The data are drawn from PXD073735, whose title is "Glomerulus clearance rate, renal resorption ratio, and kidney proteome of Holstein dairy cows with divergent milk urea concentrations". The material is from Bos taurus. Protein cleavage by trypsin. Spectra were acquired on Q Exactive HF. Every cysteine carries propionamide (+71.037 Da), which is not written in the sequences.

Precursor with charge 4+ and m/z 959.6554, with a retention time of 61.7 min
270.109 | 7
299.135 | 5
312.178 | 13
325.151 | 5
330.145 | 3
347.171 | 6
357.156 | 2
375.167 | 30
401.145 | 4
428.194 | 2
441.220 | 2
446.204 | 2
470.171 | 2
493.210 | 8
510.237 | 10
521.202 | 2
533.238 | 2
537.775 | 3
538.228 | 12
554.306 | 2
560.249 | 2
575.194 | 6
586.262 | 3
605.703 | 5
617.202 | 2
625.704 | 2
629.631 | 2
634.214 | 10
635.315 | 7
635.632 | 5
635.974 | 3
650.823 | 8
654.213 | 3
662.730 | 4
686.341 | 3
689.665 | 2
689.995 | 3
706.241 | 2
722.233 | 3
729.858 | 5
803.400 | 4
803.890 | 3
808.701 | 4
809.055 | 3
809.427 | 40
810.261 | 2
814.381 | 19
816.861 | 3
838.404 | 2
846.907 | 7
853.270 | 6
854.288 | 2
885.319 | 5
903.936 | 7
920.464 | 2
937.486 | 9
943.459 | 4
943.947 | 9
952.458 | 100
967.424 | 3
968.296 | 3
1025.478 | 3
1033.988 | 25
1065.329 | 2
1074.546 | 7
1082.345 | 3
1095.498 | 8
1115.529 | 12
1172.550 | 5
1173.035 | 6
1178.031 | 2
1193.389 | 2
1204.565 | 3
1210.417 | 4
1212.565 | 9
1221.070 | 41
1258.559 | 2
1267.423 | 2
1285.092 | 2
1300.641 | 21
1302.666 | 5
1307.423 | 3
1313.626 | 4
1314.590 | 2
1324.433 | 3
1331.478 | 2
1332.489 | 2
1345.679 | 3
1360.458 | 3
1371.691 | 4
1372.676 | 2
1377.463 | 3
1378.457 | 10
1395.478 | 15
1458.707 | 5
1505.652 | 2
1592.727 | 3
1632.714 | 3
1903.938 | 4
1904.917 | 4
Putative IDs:
#1 DGPMCM(ox)MDNQGGAPNYYPNSFSAPEHQPSALEHR (0.60)
#2 DGPMCMM(ox)DNQGGAPNYYPNSFSAPEHQPSALEHR (0.35)
Source protein: Catalase (CAT, P00432)
Observed mass: 3834.592 Da
Interpreted peaks under the best match:
312.18	y2
441.22	y3
554.31	y4
809.43	y7
937.49	y8
1074.55	y9
537.78	y9++
1300.64	y11
650.82	y11++
1371.69	y12
686.34	y12++
1458.71	y13
729.86	y13++
803.40	y14++
846.91	y15++
903.94	y16++
952.46	y17++
635.32	y17+++
1033.99	y18++
689.67	y18+++
1115.53	y19++
1172.55	y20++
1221.07	y21++
814.38	y21+++
1285.09	y23++
1313.63	y24++
270.11	b3
401.15	b4
575.19	b5
722.23	b6
853.27	b7
968.30	b8
1082.35	b9
1210.42	b10
1267.42	b11
1324.43	b12
1395.48	b13
920.46	y8-NH3
838.40	y15-NH3++
943.46	y17-H2O++
943.95	y17-NH3++
1025.48	y18-NH3++
1212.57	y21-NH3++
1065.33	b9-NH3
1193.39	b10-NH3
1307.42	b12-NH3
1331.48	b13-CH4SO
1377.46	b13-H2O
1378.46	b13-NH3
299.14	internal PNS
375.17	internal PNY
446.20	internal APNY
533.24	internal PNSFS
538.23	internal PNYY
690.00	y18+++ 13C
1332.49	b13-CH4SO 13C